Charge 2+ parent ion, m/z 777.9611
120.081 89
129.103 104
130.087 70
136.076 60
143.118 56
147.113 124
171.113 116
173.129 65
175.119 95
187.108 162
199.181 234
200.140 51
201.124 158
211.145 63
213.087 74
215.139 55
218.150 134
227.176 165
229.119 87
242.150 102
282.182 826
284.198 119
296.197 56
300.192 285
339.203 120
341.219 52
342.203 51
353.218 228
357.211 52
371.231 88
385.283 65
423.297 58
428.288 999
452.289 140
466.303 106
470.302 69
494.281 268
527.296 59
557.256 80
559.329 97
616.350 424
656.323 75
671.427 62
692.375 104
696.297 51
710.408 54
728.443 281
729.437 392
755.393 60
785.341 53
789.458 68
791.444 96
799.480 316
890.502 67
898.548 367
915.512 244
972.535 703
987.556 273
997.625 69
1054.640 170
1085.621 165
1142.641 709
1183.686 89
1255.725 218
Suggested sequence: VSIIGLGWLGMPLAK - almost certain, 99%
Modifications: none
Monoisotopic mass: 1553.9004 Da
Error: +4.7 ppm
Intensity explained: 63%
Bonds covered: 12 of 14
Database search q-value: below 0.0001
Stretches of unproven order: V1-S2, P12-L13
Fragment ions:
y1-H2O	129.10
y1-NH3	130.09
internal IG-CO	143.12
y1	147.11
internal IG	171.11
b2	187.11
internal II-CO	199.18
y2-H2O	200.14
y2-NH3	201.12
internal PL	211.15
y2	218.15
internal II	227.18
b3-H2O	282.18
internal IIG	284.20
b3	300.19
internal IGLG	341.22
internal SIIG	371.23
y4	428.29
b5-H2O	452.29
b5	470.30
y5	559.33
y6	616.35
y7	729.44
y8	915.51
y9	972.54
y10	1085.62
y11	1142.64
y12	1255.73

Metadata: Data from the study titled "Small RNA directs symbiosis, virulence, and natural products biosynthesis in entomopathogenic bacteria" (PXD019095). The sample is from Photorhabdus laumondii. Cleaved with trypsin. Spectra were acquired on Q Exactive.